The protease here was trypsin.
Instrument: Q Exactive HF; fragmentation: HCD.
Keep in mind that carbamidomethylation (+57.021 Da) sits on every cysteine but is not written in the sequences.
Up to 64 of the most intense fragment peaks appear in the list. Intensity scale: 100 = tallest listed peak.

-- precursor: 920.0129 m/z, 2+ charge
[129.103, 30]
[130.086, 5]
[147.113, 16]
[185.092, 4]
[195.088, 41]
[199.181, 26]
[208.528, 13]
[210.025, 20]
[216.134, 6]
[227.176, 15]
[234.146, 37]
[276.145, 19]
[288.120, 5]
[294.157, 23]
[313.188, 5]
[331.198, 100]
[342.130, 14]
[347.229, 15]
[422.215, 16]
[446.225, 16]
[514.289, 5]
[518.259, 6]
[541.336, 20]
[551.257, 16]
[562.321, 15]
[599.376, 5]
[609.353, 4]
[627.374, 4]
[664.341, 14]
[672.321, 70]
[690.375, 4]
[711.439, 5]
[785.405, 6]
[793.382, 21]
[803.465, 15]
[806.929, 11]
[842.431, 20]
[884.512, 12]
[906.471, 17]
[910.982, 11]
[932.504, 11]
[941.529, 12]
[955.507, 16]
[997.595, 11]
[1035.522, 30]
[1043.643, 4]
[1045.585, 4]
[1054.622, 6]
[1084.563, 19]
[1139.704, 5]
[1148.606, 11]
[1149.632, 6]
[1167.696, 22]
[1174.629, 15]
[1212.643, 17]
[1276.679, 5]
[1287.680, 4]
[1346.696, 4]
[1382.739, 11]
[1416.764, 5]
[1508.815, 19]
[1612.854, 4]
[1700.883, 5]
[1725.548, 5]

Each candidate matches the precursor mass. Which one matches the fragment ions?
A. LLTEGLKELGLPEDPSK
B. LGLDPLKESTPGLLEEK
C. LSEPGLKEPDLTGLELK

A fits best. For the b and y ions, the match counts are 21 for A, 2 for B and 1 for C.

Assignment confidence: almost certain
Peaks accounted for:
y3: 331.20
y6: 672.32
y2: 234.15
y1-H2O: 129.10
a2: 199.18
b11: 1167.70
y8: 842.43
y10: 1084.56
b14: 1508.82
y11: 1212.64
y9: 955.51
y4: 446.23
y1: 147.11
b2: 227.18
internal-PED: 342.13
b8: 884.51
y15 2+: 806.93
b9: 997.60
y13: 1382.74
y2-H2O: 216.13
b10: 1054.62
y7: 785.41
y1-NH3: 130.09
internal-TEG: 288.12
a6: 599.38
y3-H2O: 313.19
b5: 514.29
a11: 1139.70
y15: 1612.85
b6-H2O: 609.35
internal-PS: 185.09
b6: 627.37